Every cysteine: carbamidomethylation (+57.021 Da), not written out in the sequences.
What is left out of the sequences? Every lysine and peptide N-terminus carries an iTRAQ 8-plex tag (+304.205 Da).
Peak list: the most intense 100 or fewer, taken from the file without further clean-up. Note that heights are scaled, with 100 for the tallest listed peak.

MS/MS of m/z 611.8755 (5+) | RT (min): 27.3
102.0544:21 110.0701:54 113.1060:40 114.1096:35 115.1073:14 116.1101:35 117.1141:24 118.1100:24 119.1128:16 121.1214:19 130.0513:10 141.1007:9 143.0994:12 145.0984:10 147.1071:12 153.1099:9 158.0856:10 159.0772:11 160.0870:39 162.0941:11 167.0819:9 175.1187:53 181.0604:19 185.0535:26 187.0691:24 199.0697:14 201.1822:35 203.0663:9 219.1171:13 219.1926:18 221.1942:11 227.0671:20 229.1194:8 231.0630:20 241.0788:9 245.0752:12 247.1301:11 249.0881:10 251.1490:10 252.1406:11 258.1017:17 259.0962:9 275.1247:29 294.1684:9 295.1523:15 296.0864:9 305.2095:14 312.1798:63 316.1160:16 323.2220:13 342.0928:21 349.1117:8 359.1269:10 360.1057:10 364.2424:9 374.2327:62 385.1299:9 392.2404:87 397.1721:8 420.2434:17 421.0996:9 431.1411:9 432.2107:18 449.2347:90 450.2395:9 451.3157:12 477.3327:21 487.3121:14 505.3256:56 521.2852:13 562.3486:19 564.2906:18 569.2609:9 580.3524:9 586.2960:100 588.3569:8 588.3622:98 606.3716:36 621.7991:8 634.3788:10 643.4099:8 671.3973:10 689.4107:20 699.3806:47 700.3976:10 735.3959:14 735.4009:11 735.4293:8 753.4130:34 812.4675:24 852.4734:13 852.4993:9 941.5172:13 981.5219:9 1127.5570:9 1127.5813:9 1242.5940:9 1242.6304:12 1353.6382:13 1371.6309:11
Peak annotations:
y1: 175.1187
y2: 312.1798
y3: 449.2347
y4: 586.2960
y5: 699.3806
y6: 812.4675
y7: 941.5172
y9: 1127.5813
y9²⁺: 564.2906
y10: 1242.5940
y10²⁺: 621.7991
y11: 1371.6309
b1: 392.2404
b2: 505.3256
b3: 606.3716
b4: 753.4130
b5: 852.4734
b6: 981.5219
y2-H2O: 294.1684
y2-NH3: 295.1523
y3-NH3: 432.2107
y4-NH3: 569.2609
y11-H2O: 1353.6382
b2-H2O: 487.3121
b3-H2O: 588.3622
b4-CH4SO: 689.4107
b4-H2O: 735.4009
a1: 364.2424
a2: 477.3327
int. GE-CO: 159.0772
int. GE: 187.0691
int. DD-CO: 203.0663
int. ED-H2O: 227.0671
int. VE: 229.1194
int. DD: 231.0630
int. ED: 245.0752
int. HH-CO: 247.1301
int. TM[+15.9949]: 249.0881
int. LH: 251.1490
int. HH: 275.1247
int. GEE: 316.1160
int. EDD-H2O: 342.0928
int. EDD: 360.1057
int. EDGE: 431.1411
E immonium: 102.0544
H immonium: 110.0701
whole tag: 305.2095
reporter: 113.1060
reporter: 114.1096
reporter: 115.1073
reporter: 116.1101
reporter: 117.1141
reporter: 118.1100
reporter: 119.1128
reporter: 121.1214
y3 iso1: 450.2395
Proposed peptides: {"SLTM[+15.9949]VEDNEDDDEDGEELLHHHR": 0.99}
Elemental formula: C117[13C]7H191N36[15N]O51S; Matched intensity: 70%; Bonds covered: 16 of 22; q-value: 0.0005; Stretches of unproven order: D7-D12, G15-E16

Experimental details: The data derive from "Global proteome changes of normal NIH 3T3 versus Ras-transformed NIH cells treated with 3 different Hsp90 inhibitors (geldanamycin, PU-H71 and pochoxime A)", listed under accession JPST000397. In terms of species, the sample is from Mus musculus. The sample: material: cultured fibroblast cells; time: 24 h treatment; medium: DMEM with 10% fetal bovine serum; mixed in run: normal NIH-3T3 and Ras-transformed NIH-3T3 cells treated with vehicle (DMSO), geldanamycin, PU-H71 or pochoxime A. Protease: trypsin. MS/MS acquired on TripleTOF 5600.